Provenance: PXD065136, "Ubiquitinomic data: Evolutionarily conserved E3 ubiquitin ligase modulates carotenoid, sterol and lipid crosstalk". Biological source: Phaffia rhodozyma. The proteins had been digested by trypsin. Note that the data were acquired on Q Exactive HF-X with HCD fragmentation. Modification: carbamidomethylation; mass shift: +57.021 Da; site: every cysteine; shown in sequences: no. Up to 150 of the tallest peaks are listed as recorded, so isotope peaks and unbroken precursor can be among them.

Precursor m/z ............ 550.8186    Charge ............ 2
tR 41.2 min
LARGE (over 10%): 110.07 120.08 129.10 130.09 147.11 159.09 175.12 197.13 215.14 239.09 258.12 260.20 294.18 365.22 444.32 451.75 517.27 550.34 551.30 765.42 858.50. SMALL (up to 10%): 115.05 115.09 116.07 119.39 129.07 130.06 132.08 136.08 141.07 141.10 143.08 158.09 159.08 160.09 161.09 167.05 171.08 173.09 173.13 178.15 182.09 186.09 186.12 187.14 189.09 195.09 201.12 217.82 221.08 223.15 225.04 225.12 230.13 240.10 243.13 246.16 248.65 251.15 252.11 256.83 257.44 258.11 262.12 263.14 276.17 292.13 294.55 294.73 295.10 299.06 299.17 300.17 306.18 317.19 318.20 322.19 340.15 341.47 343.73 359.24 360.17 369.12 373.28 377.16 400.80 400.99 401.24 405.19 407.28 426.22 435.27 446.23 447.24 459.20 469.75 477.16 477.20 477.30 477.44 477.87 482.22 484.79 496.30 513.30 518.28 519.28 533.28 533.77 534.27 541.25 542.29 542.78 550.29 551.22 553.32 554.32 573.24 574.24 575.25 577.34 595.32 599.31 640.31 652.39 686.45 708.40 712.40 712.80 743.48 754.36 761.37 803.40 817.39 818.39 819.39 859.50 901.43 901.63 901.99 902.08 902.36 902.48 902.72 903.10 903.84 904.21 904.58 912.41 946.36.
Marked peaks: 147.11 -> y1 +K, 260.20 -> y2 +L, 373.28 -> y3 +L, 444.32 -> y4 +A, 686.45 -> y5 +K(gg), 343.73 -> y5++, 743.48 -> y6 +G, 858.50 -> y7 +D, 243.13 -> b2 +EL, 129.10 -> y1-H2O, 130.09 -> y1-NH3, 225.12 -> b2-H2O, 340.15 -> b3-H2O, 215.14 -> a2, 859.50 -> y7 13C
Possible identities:
  ELDGK(gg)ALLK	0.99
PTMs: a diglycine remnant of ubiquitin on K5; Elemental formula: C48H85N13O16; Precursor error: -1.0 ppm; Precursor neutral mass: 1099.623 Da
Further peaks fit a co-eluting peptide: TGYHNPCGGWAEAAR (3+), giving 159.08 -> b2, 175.12 -> y1, 246.16 -> y2, 317.19 -> y3, 446.23 -> y4, 459.20 -> b4, 517.27 -> y5, 573.24 -> b5, 817.39 -> y8